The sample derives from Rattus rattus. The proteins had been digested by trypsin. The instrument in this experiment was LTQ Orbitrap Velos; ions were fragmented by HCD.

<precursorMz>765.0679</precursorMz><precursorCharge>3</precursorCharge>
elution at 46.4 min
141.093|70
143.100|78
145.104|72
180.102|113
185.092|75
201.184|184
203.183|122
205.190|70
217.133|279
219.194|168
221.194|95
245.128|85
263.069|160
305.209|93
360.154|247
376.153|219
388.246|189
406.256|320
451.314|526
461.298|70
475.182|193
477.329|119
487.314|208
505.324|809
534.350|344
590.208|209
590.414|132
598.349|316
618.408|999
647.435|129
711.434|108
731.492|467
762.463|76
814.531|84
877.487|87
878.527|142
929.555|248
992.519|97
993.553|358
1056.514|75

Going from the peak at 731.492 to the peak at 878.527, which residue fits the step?
Observed difference: 147.035. Matching residue: methionine (M) with oxidation. Residue mass: 147.035.

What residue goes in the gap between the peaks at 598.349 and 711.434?
Spacing 113.085 -> leucine or isoleucine (L/I), residue mass 113.084.

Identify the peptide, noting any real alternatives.
(+304.21)-TVILM(+15.99)DPFDDDLM(+15.99)K(+304.21) (confident)

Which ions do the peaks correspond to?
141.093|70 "none"
143.100|78 "none"
145.104|72 "none"
180.102|113 "none"
185.092|75 "none"
201.184|184 "none"
203.183|122 "none"
205.190|70 "none"
217.133|279 "int. PF-CO"
219.194|168 "none"
221.194|95 "none"
245.128|85 "int. PF"
263.069|160 "int. M(+15.99)D"
305.209|93 "whole tag"
360.154|247 "int. DPF"
376.153|219 "int. LM(+15.99)D"
388.246|189 "none"
406.256|320 "b1"
451.314|526 "y1"
461.298|70 "none"
475.182|193 "int. DPFD"
477.329|119 "a2"
487.314|208 "b2-H2O"
505.324|809 "b2"
534.350|344 "y2-CH4SO"
590.208|209 "int. PFDDD"
590.414|132 "a3"
598.349|316 "y2"
618.408|999 "b3"
647.435|129 "y3-CH4SO"
711.434|108 "y3"
731.492|467 "b4"
762.463|76 "y4-CH4SO"
814.531|84 "b5-CH4SO"
877.487|87 "y5-CH4SO"
878.527|142 "b5"
929.555|248 "b6-CH4SO"
992.519|97 "y6-CH4SO"
993.553|358 "b6"
1056.514|75 "y6"